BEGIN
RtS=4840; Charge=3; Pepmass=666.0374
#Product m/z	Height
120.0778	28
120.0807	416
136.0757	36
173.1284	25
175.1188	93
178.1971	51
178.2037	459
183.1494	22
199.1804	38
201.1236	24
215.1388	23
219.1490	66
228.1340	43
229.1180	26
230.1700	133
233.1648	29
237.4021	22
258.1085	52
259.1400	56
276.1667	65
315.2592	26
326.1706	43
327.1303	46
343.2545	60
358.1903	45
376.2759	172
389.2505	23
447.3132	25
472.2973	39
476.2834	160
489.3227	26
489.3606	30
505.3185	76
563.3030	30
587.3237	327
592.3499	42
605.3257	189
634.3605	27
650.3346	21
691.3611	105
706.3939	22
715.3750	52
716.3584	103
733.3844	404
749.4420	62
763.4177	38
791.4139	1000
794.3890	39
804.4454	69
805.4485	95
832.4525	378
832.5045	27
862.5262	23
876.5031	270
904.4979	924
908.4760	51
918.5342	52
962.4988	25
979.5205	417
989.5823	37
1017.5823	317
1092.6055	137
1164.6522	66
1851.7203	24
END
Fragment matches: 175.1188 (y1 +R), 276.1667 (y2 +T), 389.2505 (y3 +I), 476.2834 (y4 +S), 605.3257 (y5 +E), 733.3844 (y6 +Q), 832.4525 (y7 +V), 979.5205 (y8 +F), 1092.6055 (y9 +L), 343.2545 (b1 +[TMT6plex]-I), 472.2973 (b2 +E), 587.3237 (b3 +D), 791.4139 (b5 +FG), 904.4979 (b6 +L), 1017.5823 (b7 +L), 1164.6522 (b8 +F), 259.1400 (y2-NH3), 715.3750 (y6-H2O), 716.3584 (y6-NH3), 358.1903 (y6-H2O++), 962.4988 (y8-NH3), 315.2592 (a1), 763.4177 (a5), 876.5031 (a6), 989.5823 (a7), 173.1284 (internal SI-CO), 201.1236 (internal SI), 215.1388 (internal IT), 228.1340 (internal VQ), 258.1085 (internal QE), 120.0807 (immonium F), 230.1700 (cleaved tag)
Leading candidate: [TMT6plex]-IEDFGLLFVQESITR, 99%
PTMs: a TMT 6/10/11-plex tag on the N-terminus
Elemental formula: C89[13C]4H147N20[15N]O27
Monoisotopic mass: 1995.0880 Da
Precursor error: +1.2 ppm
Backbone bonds with an ion: 13 of 14
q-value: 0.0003
Source protein: Inositol polyphosphate 5-phosphatase K (Inpp5k, Q8C5L6)
Position in protein: 215-229
Organism: Mus musculus

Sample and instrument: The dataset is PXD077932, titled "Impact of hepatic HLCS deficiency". Taxon: Mus musculus. Experimental condition: run type: fraction series; material: liver; genotype: Hlcs floxed; time: 24 h fasted; tmt mix: eGFP-injected control and iCre-injected Hlcs liver knockout; fraction: 10. The enzyme used for digestion was trypsin. Instrument: Orbitrap Fusion Lumos (fragmentation by HCD).